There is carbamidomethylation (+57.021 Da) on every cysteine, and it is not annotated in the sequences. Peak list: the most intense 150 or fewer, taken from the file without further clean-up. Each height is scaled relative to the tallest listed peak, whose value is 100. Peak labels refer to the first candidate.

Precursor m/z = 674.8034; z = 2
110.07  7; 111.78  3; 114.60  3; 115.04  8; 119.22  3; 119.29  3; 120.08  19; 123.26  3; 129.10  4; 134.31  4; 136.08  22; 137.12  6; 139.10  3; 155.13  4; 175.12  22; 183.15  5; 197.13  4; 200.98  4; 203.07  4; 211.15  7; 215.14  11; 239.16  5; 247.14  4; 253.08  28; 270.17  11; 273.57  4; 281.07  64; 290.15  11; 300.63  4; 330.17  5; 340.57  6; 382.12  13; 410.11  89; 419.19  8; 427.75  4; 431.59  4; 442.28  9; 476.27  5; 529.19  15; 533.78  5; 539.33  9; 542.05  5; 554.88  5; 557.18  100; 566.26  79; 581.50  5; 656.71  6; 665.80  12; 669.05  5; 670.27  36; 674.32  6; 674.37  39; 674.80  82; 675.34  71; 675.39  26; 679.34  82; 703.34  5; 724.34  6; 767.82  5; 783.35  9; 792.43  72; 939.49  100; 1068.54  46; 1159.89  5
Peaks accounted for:
m/z 679.34: y5
m/z 792.43: y6 +I
m/z 203.07: b2 +SD
m/z 557.18: b5 +GHC
m/z 670.27: b6 +I
m/z 129.10: y1-H2O
m/z 529.19: a5
m/z 665.80: parent-H2O²⁺
m/z 674.80: parent²⁺
m/z 110.07: imm H
Possible identities:
- SDGHCIEKM[Oxidation]QK - 0.80
Neutral mass: 1347.592 Da

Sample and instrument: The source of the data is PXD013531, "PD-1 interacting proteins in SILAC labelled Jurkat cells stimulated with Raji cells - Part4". The sample originates from Homo sapiens. Proteins were digested with trypsin. The mass spectrometer was Orbitrap Fusion Lumos. Fragments with a clear isotope pattern were recalculated as singly charged ions.